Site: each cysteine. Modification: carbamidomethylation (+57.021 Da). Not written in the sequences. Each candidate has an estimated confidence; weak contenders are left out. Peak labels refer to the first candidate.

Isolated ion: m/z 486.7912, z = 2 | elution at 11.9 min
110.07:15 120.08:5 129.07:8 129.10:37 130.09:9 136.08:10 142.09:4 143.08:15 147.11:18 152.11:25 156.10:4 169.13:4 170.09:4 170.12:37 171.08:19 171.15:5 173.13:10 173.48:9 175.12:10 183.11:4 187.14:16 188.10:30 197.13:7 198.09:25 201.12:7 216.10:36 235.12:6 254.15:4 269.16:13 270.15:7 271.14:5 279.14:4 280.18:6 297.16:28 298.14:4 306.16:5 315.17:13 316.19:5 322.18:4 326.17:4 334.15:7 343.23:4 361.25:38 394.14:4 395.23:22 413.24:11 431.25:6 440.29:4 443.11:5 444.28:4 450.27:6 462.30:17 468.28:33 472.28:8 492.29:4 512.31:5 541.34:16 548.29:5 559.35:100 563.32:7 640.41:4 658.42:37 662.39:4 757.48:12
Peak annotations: 147.11 (y1 +K), 361.25 (y2 +K[+86.0368]), 462.30 (y3 +T), 559.35 (y4 +P), 280.18 (y4^2), 658.42 (y5 +V), 757.48 (y6 +V), 216.10 (b2 +NT), 315.17 (b3 +V), 129.10 (y1-H2O), 130.09 (y1-NH3), 343.23 (y2-H2O), 444.28 (y3-H2O), 541.34 (y4-H2O), 640.41 (y5-H2O), 198.09 (b2-H2O), 297.16 (b3-H2O), 298.14 (b3-NH3), 188.10 (a2), 169.13 (internal VP-CO), 173.13 (internal TV-CO), 183.11 (internal TV-H2O), 197.13 (internal VP), 201.12 (internal TV), 316.19 (internal TK[+86.0368]), 395.23 (internal PTK[+86.0368]-H2O), 413.24 (internal PTK[+86.0368]), 512.31 (internal VPTK[+86.0368])
Top hit: NTVVPTK[+86.0368]K - 90%
Modified residues: hydroxyisobutyrylation on K7
Calculated monoisotopic mass: 971.5651 Da
Explained intensity: 61%
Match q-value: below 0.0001
Species: Mus musculus
Neutral mass: 971.568 Da

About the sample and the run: Sample species: Mus musculus. The sample was digested using trypsin. The fragmentation method was HCD, and the measurements were made on Q Exactive Plus.